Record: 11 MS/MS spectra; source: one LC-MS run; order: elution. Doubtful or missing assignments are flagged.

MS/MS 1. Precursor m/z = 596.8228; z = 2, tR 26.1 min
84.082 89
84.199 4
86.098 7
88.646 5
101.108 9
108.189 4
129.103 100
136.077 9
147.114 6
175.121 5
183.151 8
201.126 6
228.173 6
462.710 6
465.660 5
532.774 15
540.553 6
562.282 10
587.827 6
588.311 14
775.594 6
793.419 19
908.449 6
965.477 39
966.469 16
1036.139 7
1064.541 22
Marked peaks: 147.11 -> y1 +K | 793.42 -> y6 | 908.45 -> y7 +D | 965.48 -> y8 +G | 1064.54 -> y9 +V | 532.77 -> y9 2+ | 228.17 -> b2 +KV | 129.10 -> y1-H2O | 101.11 -> a1 | 588.31 -> p-NH3 2+ | 84.08 -> K-NH3 immonium | 136.08 -> Y immonium
First choice: KVGDTYERPK (prob. 99%)
Theoretical neutral mass: 1191.6248 Da | Mass error: +5.2 ppm | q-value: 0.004 | Protein's organism: Mus musculus | Order not shown by the fragments: T5-P9

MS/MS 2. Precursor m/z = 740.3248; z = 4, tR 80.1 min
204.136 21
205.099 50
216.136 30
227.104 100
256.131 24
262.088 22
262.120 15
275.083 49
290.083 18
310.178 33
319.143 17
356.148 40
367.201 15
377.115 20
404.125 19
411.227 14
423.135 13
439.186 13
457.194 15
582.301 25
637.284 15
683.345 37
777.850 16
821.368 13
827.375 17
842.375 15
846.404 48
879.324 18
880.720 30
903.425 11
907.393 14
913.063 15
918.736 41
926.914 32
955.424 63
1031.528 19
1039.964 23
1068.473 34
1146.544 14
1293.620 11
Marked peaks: 310.18 -> y2 +YK | 411.23 -> y3 +T | 683.35 -> y6 +TGN | 846.40 -> y7 +Y | 1031.53 -> y8 +K[Carbamidomethyl] | 1146.54 -> y9 +D | 1293.62 -> y10 +F | 777.85 -> y12 2+ +TC[Carbamidomethyl] | 842.38 -> y13 2+ +E | 955.42 -> y15 2+ +PE | 637.28 -> y15 3+ | 1068.47 -> y17 2+ +PE | 827.38 -> y20 3+ +ESK | 880.72 -> y21 3+ +C[Carbamidomethyl] | 918.74 -> y22 3+ +N | 205.10 -> b2 +GF | 319.14 -> b3 +N | 216.14 -> int SK | 227.10 -> int PE | 262.09 -> int TC[Carbamidomethyl] | 262.12 -> int FN | 275.08 -> int NC[Carbamidomethyl] | 290.08 -> int C[Carbamidomethyl]E | 356.15 -> int EPE | 377.12 -> int C[Carbamidomethyl]ES | 404.13 -> int NC[Carbamidomethyl]E | 423.14 -> int C[Carbamidomethyl]FD | 457.19 -> int PEET
First choice: GFNC[Carbamidomethyl]ESKPEPEETC[Carbamidomethyl]FDK[Carbamidomethyl]YTGNTYK (prob. 70%); another sequence or form (prob. 30%)

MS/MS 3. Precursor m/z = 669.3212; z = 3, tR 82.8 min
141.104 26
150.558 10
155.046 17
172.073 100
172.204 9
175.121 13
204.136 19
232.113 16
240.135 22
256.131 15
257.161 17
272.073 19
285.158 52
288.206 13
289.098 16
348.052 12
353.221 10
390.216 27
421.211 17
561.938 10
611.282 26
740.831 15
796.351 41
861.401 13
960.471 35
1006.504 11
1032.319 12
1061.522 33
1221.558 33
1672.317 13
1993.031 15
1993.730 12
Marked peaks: none made
First choice: no peptide assigned

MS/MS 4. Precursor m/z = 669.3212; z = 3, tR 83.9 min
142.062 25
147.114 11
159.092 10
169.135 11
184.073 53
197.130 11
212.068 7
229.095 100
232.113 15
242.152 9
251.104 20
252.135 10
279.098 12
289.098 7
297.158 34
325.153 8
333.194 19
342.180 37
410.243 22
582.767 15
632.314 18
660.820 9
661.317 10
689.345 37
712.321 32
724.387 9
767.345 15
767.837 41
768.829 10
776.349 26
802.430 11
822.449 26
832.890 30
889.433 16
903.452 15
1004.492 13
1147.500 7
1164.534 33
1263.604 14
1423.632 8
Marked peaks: 147.11 -> y1 +K | 333.19 -> y2 +W | 903.45 -> y8 | 1004.49 -> y9 +T | 1164.53 -> y10 +C[Carbamidomethyl] | 582.77 -> y10 2+ | 1263.60 -> y11 +V | 1423.63 -> y12 +C[Carbamidomethyl] | 712.32 -> y12 2+ | 776.35 -> y13 2+ +Q | 832.89 -> y14 2+ +L | 889.43 -> y15 2+ +L | 229.10 -> b2 +[Carbamidomethyl]-GN | 342.18 -> b3 +L | 1147.50 -> y10-NH3 | 767.35 -> y13-H2O 2+ | 767.84 -> y13-NH3 2+ | 212.07 -> b2-NH3 | 325.15 -> b3-NH3 | 242.15 -> int LQ | 289.10 -> int QC[Carbamidomethyl] | 159.09 -> W immonium
First choice: [Carbamidomethyl]-GNLLQC[Carbamidomethyl]VC[Carbamidomethyl]TGNGRGEWK (prob. 60%); another sequence or form (prob. 40%)

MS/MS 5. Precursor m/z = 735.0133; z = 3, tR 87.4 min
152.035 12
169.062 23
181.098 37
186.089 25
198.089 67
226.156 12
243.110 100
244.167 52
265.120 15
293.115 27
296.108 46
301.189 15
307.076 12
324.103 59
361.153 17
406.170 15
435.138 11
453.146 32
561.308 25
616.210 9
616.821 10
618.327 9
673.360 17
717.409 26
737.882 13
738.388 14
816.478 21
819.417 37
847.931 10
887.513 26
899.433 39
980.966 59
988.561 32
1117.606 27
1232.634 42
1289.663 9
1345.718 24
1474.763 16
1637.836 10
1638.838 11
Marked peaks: none made
First choice: no confident match

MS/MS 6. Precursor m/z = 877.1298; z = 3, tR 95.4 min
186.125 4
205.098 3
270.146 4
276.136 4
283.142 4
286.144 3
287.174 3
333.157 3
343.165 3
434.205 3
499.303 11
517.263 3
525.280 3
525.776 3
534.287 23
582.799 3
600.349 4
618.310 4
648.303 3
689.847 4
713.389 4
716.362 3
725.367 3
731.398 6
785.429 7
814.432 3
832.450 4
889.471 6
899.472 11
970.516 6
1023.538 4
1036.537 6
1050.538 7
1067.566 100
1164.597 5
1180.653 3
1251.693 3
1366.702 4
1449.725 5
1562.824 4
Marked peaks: 499.30 -> y4 | 600.35 -> y5 +T | 785.43 -> y7 +GQ | 899.47 -> y8 +N | 970.52 -> y9 +A | 1067.57 -> y10 +P | 534.29 -> y10 2+ | 1180.65 -> y11 +I | 1251.69 -> y12 +A | 1366.70 -> y13 +D | 287.17 -> b2 +[Carbamidomethyl]-TK | 517.26 -> b4 +TE | 618.31 -> b5 +T | 731.40 -> b6 +I | 832.45 -> b7 +T | 889.47 -> b8 +G | 1036.54 -> b9 +F | 1164.60 -> b10 +Q | 582.80 -> b10 2+ | 689.85 -> b12 2+ +VD | 1449.73 -> b13 +A | 725.37 -> b13 2+ | 1562.82 -> b14 +I | 1050.54 -> y10-NH3 | 525.28 -> y10-H2O 2+ | 525.78 -> y10-NH3 2+ | 270.15 -> b2-NH3 | 713.39 -> b6-H2O | 814.43 -> b7-H2O | 716.36 -> b13-H2O 2+ | 205.10 -> int GF | 276.14 -> int FQ | 283.14 -> int PAN | 333.16 -> int GFQ | 343.17 -> int QVD | 434.21 -> int TGFQ
First choice: [Carbamidomethyl]-TKTETITGFQVDAIPANGQTPVQR (prob. 35%); TK[Carbamidomethyl]TETITGFQVDAIPANGQTPVQR (prob. 35%); another sequence or form (prob. 30%)

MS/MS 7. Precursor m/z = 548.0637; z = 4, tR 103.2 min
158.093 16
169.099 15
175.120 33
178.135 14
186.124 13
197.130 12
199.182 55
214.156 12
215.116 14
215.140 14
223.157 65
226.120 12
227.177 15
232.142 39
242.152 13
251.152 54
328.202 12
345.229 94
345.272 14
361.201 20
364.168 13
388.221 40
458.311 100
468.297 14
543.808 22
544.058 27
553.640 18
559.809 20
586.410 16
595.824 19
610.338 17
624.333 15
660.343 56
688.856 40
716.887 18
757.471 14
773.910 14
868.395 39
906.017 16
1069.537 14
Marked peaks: 175.12 -> y1 +R | 232.14 -> y2 +G | 345.23 -> y3 +L | 458.31 -> y4 +L | 757.47 -> y6 +NK[Carbamidomethyl] | 906.02 -> y15 2+ | 251.15 -> b2 +HL | 595.82 -> b10 2+ | 660.34 -> b11 2+ +E | 716.89 -> b12 2+ +L | 773.91 -> b13 2+ +N | 158.09 -> y1-NH3 | 215.12 -> y2-NH3 | 328.20 -> y3-NH3 | 361.20 -> b3-H2O | 223.16 -> a2 | 543.81 -> p-NH3 4+ | 199.18 -> int LL-CO | 214.16 -> int LQ-CO | 227.18 -> int LL | 242.15 -> int LQ | 544.06 -> p-NH3 4+ M+1
First choice: HLQLAIRNDEELNK[Carbamidomethyl]LLGR (prob. 65%); another sequence or form (prob. 35%)

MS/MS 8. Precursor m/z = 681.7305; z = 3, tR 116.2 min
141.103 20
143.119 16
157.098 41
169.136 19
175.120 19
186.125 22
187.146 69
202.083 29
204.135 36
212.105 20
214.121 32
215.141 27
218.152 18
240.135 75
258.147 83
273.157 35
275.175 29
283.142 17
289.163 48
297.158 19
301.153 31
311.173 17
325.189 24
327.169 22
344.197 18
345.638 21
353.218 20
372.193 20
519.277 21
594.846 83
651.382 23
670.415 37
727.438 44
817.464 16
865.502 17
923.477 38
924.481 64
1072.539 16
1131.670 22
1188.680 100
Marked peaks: 204.14 -> y1 +K[Carbamidomethyl] | 275.18 -> y2 +A | 727.44 -> y6 | 1188.68 -> y10 | 594.85 -> y10 2+ | 651.38 -> y11 2+ +L | 157.10 -> b2 +GV | 258.15 -> b3 +T | 186.13 -> y1-H2O | 240.14 -> b3-H2O | 353.22 -> b4-H2O | 187.15 -> int TI-CO | 202.08 -> int SGG | 212.11 -> int PN | 214.12 -> int GGV | 215.14 -> int TI | 301.15 -> int SGGV | 325.19 -> int LPN
First choice: GVTIASGGVLPNIHPELLAK[Carbamidomethyl] (prob. 30%); GVTIASGGVLPNIH[Carbamidomethyl]PELLAK (prob. 5%); another sequence or form (prob. 65%)

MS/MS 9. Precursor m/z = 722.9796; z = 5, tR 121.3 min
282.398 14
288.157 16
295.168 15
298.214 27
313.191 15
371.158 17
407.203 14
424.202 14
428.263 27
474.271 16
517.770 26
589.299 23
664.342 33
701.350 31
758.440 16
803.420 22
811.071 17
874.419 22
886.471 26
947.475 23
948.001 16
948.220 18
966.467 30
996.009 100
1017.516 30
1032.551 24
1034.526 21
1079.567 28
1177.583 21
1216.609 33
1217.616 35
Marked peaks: 966.47 -> y8 | 1079.57 -> y9 +L | 1216.61 -> y10 +H | 947.48 -> y16 2+ | 996.01 -> y17 2+ +P | 664.34 -> y17 3+ | 288.16 -> b3 +SIS | 371.16 -> int PGTD | 407.20 -> int RSY | 1217.62 -> y10 M+1
First choice: SISPDVRSYTITGLQPGTDYKIHLYTLNDNAR as its M+2 isotope (prob. 60%); another sequence or form (prob. 40%)

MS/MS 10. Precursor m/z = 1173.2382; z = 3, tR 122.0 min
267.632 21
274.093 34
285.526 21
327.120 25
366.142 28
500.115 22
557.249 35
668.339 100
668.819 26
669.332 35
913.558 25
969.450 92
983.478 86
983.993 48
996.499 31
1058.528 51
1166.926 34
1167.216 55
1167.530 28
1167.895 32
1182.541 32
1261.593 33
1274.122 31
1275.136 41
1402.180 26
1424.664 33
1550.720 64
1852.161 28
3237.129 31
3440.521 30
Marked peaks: none made
First choice: unassigned

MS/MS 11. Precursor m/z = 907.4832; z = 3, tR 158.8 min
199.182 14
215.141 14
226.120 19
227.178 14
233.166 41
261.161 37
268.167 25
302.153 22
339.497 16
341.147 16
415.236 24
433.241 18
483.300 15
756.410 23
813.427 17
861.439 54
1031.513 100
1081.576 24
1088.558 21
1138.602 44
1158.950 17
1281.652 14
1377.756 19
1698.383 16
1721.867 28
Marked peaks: 756.41 -> y6 | 1081.58 -> y9 +PLD | 1721.87 -> y14 | 861.44 -> y14 2+ | 1031.51 -> y17 2+ +PQD | 261.16 -> b2 +LF | 433.24 -> b4 +AT | 415.24 -> b4-H2O | 233.17 -> a2 | 199.18 -> int LL-CO | 215.14 -> int TL | 226.12 -> int PQ | 227.18 -> int LL | 341.15 -> int PQD
First choice: LFATLLPQDPTFH[Carbamidomethyl]TPLDLYAYAR (prob. 25%); LFATLLPQDPTFHTPLD[Carbamidomethyl]LYAYAR (prob. 15%); another sequence or form (prob. 60%)

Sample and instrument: The sample was prepared from Mus musculus. Study of the proteome of extracellular vesicles released by wild-type mouse AML12 hepatocytes, examining fibronectin (FN1) as an EV constituent. EVs were purified from serum-free conditioned medium by differential ultracentrifugation and analysed by shotgun proteomics; no comparison groups are present in the deposited runs. Recorded for this sample: strain: AML12; material: extracellular vesicles from hepatocyte conditioned medium; genotype: wild type; medium: serum-free medium; time: 48 h conditioning; extract: ultracentrifugation EV pellet. Enzymatic digestion was performed using trypsin. For these measurements the instrument was Q Exactive.